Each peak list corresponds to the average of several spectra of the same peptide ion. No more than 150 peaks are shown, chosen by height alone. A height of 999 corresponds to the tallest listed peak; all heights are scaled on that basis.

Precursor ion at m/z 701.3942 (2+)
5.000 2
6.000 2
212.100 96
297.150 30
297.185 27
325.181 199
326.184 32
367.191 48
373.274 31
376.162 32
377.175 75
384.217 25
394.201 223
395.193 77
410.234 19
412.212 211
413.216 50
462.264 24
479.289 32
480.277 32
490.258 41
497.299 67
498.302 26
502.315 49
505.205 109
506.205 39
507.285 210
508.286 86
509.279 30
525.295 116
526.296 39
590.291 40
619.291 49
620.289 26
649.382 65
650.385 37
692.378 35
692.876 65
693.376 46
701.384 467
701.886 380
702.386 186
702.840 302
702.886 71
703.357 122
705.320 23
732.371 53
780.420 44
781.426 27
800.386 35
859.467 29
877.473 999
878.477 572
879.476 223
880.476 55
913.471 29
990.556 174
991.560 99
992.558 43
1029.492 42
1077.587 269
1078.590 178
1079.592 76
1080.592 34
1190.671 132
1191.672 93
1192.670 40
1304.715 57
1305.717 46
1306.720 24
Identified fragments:
y3 +LLK 373.274
y4 +E 502.315
y5 +F 649.382
y6 +M 780.420
y7 +P 877.473
y8 +I 990.556
y9 +S 1077.587
y10 +L 1190.671
y11 +N 1304.715
b2 +PN 212.100
b3 +L 325.181
b4 +S 412.212
b5 +I 525.295
b9 1029.492
y7-H2O 859.467
b4-H2O 394.201
b5-H2O 507.285
a3 297.185
a4 384.217
a5 497.299
parent-H2O^2+ 692.378
parent-NH3^2+ 692.876
parent^2+ 701.384
int(PMF) 376.162
int(PMFE) 505.205
b3 isotope 326.184
b4 isotope 413.216
a5 isotope 498.302
int(PMFE) isotope 506.205
b5-H2O isotope 508.286
b5 isotope 526.296
y5 isotope 650.385
parent-NH3^2+ isotope 693.376
parent^2+ isotope 701.886
parent^2+ 2nd isotope 702.386
parent^2+ 3rd isotope 702.886
y6 isotope 781.426
y7 isotope 878.477
y7 2nd isotope 879.476
y7 3rd isotope 880.476
y8 isotope 991.560
y8 2nd isotope 992.558
y9 isotope 1078.590
y9 2nd isotope 1079.592
y9 3rd isotope 1080.592
y10 isotope 1191.672
y10 2nd isotope 1192.670
y11 isotope 1305.717
y11 2nd isotope 1306.720
Proposed peptides:
* PNLSIPMFELLK, probability 0.99
PTMs: none
Molecular formula: C66H108N14O17S
Backbone bonds with an ion: 9 of 11

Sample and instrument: The sample is from Zea mays. MS2 fragmentation method: CID.